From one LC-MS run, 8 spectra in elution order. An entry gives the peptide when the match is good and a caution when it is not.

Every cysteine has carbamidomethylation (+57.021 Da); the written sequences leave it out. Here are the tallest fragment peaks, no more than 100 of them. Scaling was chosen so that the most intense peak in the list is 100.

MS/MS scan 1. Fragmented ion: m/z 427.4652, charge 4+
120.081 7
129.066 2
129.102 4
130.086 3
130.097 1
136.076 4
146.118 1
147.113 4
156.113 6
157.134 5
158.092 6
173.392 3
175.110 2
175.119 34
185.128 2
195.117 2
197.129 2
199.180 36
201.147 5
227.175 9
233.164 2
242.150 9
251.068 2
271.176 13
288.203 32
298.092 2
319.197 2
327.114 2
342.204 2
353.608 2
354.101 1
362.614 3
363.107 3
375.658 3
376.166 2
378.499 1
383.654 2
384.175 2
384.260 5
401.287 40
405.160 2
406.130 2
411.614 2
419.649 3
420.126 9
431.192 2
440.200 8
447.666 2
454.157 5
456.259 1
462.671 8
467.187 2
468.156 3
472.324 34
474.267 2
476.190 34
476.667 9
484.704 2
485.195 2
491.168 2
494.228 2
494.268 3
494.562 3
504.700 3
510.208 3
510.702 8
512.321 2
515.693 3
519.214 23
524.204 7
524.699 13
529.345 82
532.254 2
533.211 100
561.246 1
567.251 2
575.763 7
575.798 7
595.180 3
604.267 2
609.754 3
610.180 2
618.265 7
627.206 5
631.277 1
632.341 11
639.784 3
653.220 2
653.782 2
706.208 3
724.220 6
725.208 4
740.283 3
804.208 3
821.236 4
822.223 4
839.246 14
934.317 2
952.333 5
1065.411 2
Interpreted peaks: 175.12 -> y1, 288.20 -> y2, 401.29 -> y3, 201.15 -> y3^2, 472.32 -> y4, 529.35 -> y5, 227.18 -> b2, 342.20 -> b3, 1065.41 -> b10, 158.09 -> y1-17, 271.18 -> y2-17, 384.26 -> y3-17, 512.32 -> y5-17, 199.18 -> a2, 242.15 -> int IGA
ID: LLDEAQAGDNIGALLR and a calcium ion in place of two protons (+37.947 Da), position not fixed by the fragments
ID confidence: 0.90
Neutral mass: 1705.832 Da

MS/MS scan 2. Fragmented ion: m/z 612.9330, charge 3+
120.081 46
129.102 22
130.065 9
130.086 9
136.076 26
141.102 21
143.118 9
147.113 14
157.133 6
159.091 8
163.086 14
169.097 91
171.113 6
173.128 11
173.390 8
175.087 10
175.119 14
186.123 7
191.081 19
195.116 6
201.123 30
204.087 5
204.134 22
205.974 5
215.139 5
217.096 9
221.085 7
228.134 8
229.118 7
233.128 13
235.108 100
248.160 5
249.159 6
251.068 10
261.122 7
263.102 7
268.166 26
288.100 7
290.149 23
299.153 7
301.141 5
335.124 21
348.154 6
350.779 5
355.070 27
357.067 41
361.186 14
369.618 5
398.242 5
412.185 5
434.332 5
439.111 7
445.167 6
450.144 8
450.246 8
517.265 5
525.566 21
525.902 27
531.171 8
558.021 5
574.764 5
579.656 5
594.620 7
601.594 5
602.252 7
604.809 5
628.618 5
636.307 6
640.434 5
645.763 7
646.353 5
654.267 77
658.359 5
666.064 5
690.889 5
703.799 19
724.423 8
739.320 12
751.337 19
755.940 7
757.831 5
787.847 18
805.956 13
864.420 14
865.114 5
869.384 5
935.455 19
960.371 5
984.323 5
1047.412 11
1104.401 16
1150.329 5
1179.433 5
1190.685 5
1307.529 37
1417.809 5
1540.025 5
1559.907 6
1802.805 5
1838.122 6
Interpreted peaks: 147.11 -> y1, 204.13 -> y2, 602.25 -> y5, 960.37 -> y8, 1047.41 -> y9, 1307.53 -> y11, 654.27 -> y11^2, 703.80 -> y12^2, 739.32 -> y13^2, 787.85 -> y14^2, 525.57 -> y14^3, 263.10 -> b2, 129.10 -> y1-18, 130.09 -> y1-17, 186.12 -> y2-18, 235.11 -> a2, 268.17 -> int PAV, 348.15 -> int PYS, 120.08 -> imm. F, 136.08 -> imm. Y, 159.09 -> imm. W, 525.90 -> y14^3+i
ID: DFPAVPYSGWDFNDGK and a sodium ion in place of a proton (+21.982 Da), position not fixed by the fragments
ID confidence: 0.90
Neutral mass: 1835.777 Da

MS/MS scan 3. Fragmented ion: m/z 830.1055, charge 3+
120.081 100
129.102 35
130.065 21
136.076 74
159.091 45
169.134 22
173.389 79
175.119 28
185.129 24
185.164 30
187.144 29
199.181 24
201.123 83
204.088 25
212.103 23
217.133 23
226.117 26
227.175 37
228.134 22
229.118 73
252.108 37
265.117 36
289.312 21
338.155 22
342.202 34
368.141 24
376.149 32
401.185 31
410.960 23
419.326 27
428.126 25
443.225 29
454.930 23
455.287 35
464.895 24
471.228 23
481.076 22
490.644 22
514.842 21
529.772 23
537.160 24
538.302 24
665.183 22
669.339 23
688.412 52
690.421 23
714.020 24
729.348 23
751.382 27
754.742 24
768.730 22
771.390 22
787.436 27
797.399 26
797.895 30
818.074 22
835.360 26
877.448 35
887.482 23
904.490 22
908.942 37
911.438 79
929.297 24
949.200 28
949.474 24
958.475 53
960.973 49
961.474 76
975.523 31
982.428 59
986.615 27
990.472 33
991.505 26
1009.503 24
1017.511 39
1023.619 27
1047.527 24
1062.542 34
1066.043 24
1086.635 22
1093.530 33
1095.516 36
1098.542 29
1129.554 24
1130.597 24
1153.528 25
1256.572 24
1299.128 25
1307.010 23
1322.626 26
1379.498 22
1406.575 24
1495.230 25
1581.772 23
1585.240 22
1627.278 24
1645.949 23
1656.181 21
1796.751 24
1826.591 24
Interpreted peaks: 835.36 -> y6, 982.43 -> y7, 1095.52 -> y8, 729.35 -> y11^2, 911.44 -> y14^2, 960.97 -> y15^2, 1017.51 -> y16^2, 1130.60 -> y18^2, 229.12 -> b2, 342.20 -> b3, 455.29 -> b4, 129.10 -> y1-18, 201.12 -> a2, 120.08 -> imm. F, 136.08 -> imm. Y, 159.09 -> imm. W, 961.47 -> y15^2+i
ID: EVLLLVHNLPQHLFGYSW[+31.9898]YK
ID confidence: 0.30
Competing matches: something else 0.70
Neutral mass: 2487.295 Da

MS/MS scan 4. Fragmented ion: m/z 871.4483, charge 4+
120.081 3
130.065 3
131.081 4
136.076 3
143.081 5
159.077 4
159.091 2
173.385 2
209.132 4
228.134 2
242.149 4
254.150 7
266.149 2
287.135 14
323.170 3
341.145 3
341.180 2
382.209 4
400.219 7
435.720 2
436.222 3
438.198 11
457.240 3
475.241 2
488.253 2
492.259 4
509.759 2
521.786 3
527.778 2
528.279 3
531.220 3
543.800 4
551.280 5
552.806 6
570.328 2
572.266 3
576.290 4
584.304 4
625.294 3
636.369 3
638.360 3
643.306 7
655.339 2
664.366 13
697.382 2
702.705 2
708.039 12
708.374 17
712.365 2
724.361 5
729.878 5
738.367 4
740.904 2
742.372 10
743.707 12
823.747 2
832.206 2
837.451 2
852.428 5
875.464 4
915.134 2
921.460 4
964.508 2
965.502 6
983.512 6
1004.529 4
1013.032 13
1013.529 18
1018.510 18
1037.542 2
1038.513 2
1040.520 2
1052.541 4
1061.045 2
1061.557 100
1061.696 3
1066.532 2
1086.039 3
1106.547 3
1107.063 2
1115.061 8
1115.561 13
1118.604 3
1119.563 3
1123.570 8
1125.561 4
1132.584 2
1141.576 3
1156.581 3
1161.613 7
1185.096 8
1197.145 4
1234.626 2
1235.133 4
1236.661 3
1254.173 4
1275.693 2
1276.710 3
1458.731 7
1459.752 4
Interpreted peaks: 475.24 -> y4, 576.29 -> y5, 852.43 -> y7, 1066.53 -> y19^2, 1115.06 -> y20^2, 743.71 -> y20^3, 1132.58 -> y32^3, 159.08 -> b2, 287.14 -> b3, 400.22 -> b4, 457.24 -> b5, 572.27 -> b6, 643.31 -> b7, 742.37 -> b8, 983.51 -> b10, 1141.58 -> b12, 1106.55 -> y20-17^2, 382.21 -> b4-18, 625.29 -> b7-18, 724.36 -> b8-18, 965.50 -> b10-18, 1123.57 -> b12-18, 1236.66 -> b13-18, 131.08 -> a2, 266.15 -> int PPA, 323.17 -> int PPAG, 341.15 -> int PAGD, 438.20 -> int PPAGD, 551.28 -> int PPAGDI, 136.08 -> imm. Y, 159.09 -> imm. W, 1115.56 -> y20^2+i
ID: SAQLGDAVQLASLPPAGDILPNKTP[+15.9949]CYITGWGR
ID confidence: 0.25
Competing matches: SAQLGDAVQLASLPPAGDILP[+15.9949]NKTPCYITGWGR 0.20; SAQLGDAVQLASLPP[+15.9949]AGDILPNKTPCYITGWGR 0.20; something else 0.35
The site of the modification is ambiguous.
Neutral mass: 3481.764 Da

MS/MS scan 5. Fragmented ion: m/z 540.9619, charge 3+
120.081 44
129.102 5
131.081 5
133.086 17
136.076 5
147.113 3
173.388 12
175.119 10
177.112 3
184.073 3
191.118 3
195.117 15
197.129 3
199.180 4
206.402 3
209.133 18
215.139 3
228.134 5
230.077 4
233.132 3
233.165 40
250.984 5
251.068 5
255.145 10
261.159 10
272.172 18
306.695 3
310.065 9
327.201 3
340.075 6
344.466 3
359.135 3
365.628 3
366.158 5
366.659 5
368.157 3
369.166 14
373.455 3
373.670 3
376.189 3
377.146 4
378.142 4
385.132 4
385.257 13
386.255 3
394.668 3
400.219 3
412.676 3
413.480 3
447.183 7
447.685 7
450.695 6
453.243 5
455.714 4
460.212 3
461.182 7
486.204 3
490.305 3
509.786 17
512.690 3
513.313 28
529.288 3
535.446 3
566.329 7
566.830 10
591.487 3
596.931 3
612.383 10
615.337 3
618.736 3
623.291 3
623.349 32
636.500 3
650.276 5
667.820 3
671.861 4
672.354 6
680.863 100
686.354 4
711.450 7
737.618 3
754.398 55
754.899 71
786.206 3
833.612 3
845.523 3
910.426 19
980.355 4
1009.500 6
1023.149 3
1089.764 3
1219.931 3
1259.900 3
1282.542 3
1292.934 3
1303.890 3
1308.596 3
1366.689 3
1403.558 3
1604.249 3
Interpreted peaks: 175.12 -> y1, 272.17 -> y2, 385.26 -> y3, 513.31 -> y4, 612.38 -> y5, 306.70 -> y5^2, 711.45 -> y6, 453.24 -> y8^2, 509.79 -> y9^2, 566.33 -> y10^2, 623.35 -> y11^2, 680.86 -> y12^2, 754.40 -> y13^2, 261.16 -> b2, 376.19 -> b3, 910.43 -> b8, 1009.50 -> b9, 255.15 -> y2-17, 671.86 -> y12-18^2, 672.35 -> y12-17^2, 233.17 -> a2, 228.13 -> int NI, 230.08 -> int DN, 327.20 -> int VVQ, 377.15 -> int FDN, 120.08 -> imm. F, 566.83 -> y10^2+i, 754.90 -> y13^2+i
ID: LFDNILGDVVQIPR, carrying a sodium ion in place of a proton (+21.982 Da) at an undetermined site
ID confidence: 0.90
Neutral mass: 1619.864 Da

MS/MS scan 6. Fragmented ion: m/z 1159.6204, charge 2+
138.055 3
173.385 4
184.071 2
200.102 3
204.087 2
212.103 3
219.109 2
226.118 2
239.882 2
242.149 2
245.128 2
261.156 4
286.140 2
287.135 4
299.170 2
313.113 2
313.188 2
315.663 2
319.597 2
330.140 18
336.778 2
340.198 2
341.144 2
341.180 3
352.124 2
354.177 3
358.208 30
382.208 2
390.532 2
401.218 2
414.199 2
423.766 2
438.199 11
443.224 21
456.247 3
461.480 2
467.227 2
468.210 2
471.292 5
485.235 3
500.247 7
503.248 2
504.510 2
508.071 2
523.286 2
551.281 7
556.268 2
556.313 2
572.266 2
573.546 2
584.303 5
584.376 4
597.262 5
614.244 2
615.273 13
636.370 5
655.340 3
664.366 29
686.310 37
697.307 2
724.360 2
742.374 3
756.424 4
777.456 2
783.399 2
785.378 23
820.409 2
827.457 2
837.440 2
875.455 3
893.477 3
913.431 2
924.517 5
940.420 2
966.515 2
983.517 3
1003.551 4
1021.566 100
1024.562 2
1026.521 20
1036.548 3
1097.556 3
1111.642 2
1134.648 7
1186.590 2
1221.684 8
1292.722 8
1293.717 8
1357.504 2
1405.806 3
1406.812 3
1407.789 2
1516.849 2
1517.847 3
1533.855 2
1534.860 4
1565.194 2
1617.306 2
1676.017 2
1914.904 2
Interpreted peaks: 261.16 -> y2, 358.21 -> y3, 471.29 -> y4, 584.38 -> y5, 756.42 -> y7, 827.46 -> y8, 924.52 -> y9, 1021.57 -> y10, 1134.65 -> y11, 1221.68 -> y12, 1292.72 -> y13, 1405.81 -> y14, 1533.86 -> y15, 330.14 -> b3, 443.22 -> b4, 500.25 -> b5, 615.27 -> b6, 686.31 -> b7, 785.38 -> b8, 913.43 -> b9, 1026.52 -> b10, 1097.56 -> b11, 340.20 -> y3-18, 341.18 -> y3-17, 1003.55 -> y10-18, 1516.85 -> y15-17, 184.07 -> b2-18, 313.11 -> b3-17, 597.26 -> b6-18, 200.10 -> int AQ, 212.10 -> int PN, 226.12 -> int PAG, 242.15 -> int QL, 286.14 -> int LGD, 299.17 -> int QLG, 313.19 -> int AQL, 341.14 -> int PAGD, 414.20 -> int QLGD, 438.20 -> int PPAGD, 551.28 -> int PPAGDI, 1293.72 -> y13+i, 1406.81 -> y14+i, 1517.85 -> y15-17+i, 1534.86 -> y15+i
ID: [+43.0058]-SAQLGDAVQLASLPPAGDILPNK
ID confidence: 0.90
Theoretical neutral mass: 2317.2278 Da
Explained intensity: 73%
Neutral mass: 2317.226 Da

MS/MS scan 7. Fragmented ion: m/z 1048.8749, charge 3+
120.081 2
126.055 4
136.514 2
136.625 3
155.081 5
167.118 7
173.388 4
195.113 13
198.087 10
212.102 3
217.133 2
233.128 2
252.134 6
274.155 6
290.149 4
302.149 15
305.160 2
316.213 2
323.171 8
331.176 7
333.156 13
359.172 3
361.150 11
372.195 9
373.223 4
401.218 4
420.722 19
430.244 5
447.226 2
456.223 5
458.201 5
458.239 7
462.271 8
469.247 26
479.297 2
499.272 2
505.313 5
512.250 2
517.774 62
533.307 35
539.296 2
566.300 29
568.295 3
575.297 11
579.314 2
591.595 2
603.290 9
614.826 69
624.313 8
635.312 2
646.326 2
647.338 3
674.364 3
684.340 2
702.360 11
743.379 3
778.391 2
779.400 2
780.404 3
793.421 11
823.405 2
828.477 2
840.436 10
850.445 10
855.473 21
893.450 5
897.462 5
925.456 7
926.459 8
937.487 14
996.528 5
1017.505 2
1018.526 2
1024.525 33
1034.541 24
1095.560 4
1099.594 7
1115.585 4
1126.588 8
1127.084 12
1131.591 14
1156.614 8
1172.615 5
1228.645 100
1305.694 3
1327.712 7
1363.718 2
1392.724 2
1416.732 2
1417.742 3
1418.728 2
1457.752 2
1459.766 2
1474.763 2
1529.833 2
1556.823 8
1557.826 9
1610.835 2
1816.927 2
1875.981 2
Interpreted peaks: 646.33 -> y6, 743.38 -> y7, 372.20 -> y7^2, 840.44 -> y8, 420.72 -> y8^2, 937.49 -> y9, 469.25 -> y9^2, 1034.54 -> y10, 517.77 -> y10^2, 1131.59 -> y11, 566.30 -> y11^2, 1228.65 -> y12, 614.83 -> y12^2, 1327.71 -> y13, 1126.59 -> y22^2, 1392.72 -> y28^2, 198.09 -> b2, 361.15 -> b3, 458.20 -> b4, 893.45 -> b9, 823.41 -> y8-17, 1017.51 -> y10-17, 1457.75 -> y14-17, 333.16 -> a3, 155.08 -> int PG, 167.12 -> int PP-28, 195.11 -> int PP, 212.10 -> int GPG, 252.13 -> int PPG, 302.15 -> int PFG, 323.17 -> int PPQ, 359.17 -> int FGPG, 401.22 -> int PGFV, 456.22 -> int PFGPG, 462.27 -> int PPGPL, 512.25 -> int PYPPG, 533.31 -> int PPGPLA, 603.29 -> int PFGPGF, 624.31 -> int PPQPFG, 120.08 -> imm. F, 1127.08 -> y22^2+i
ID: [+43.0058]-GPYPPGPLAPPQPFGPGFVPPPPPPPYGPGR
ID confidence: 0.40
Competing matches: something else 0.60
Neutral mass: 3143.603 Da

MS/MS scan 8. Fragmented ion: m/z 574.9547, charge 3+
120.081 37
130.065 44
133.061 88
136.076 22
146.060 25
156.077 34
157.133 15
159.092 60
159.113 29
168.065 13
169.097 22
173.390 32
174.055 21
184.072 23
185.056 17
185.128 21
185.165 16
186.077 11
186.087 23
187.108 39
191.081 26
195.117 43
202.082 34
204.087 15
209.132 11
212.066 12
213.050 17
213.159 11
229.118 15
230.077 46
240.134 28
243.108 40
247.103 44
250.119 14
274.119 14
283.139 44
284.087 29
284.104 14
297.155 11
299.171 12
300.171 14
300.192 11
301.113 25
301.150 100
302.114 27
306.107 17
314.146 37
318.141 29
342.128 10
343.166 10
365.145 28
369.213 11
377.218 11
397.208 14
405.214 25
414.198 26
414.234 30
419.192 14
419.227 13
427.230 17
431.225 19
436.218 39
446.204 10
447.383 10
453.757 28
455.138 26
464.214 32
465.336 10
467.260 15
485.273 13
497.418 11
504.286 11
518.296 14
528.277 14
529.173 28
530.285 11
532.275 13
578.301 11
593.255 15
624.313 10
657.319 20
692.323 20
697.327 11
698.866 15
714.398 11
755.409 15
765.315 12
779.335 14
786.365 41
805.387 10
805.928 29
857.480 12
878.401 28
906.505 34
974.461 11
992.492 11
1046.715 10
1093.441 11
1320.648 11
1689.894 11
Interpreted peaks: 133.06 -> y1, 247.10 -> y2, 318.14 -> y3, 431.23 -> y4, 187.11 -> b2, 301.15 -> b3, 464.21 -> b4, 692.32 -> b6, 878.40 -> b7, 230.08 -> y2-17, 301.11 -> y3-17, 414.20 -> y4-17, 169.10 -> b2-18, 283.14 -> b3-18, 446.20 -> b4-18, 974.46 -> b8-17, 159.11 -> a2, 436.22 -> a4, 299.17 -> int IAN, 300.19 -> int SVI, 365.15 -> int SNY, 414.23 -> int INSV, 528.28 -> int IDWI, 136.08 -> imm. Y, 159.09 -> imm. W
ID: VSNYIDWINSVIANN picked at isotope +1
ID confidence: 0.99
Theoretical neutral mass: 1720.8420 Da
Explained intensity: 37%
Neutral mass: 1721.842 Da (M+1 peak)

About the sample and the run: Recorded for this sample: organism: human gut microbiota; material: fecal microbes (stool). Digest: trypsin. Fragmentation by HCD; spectra measured on Orbitrap Fusion.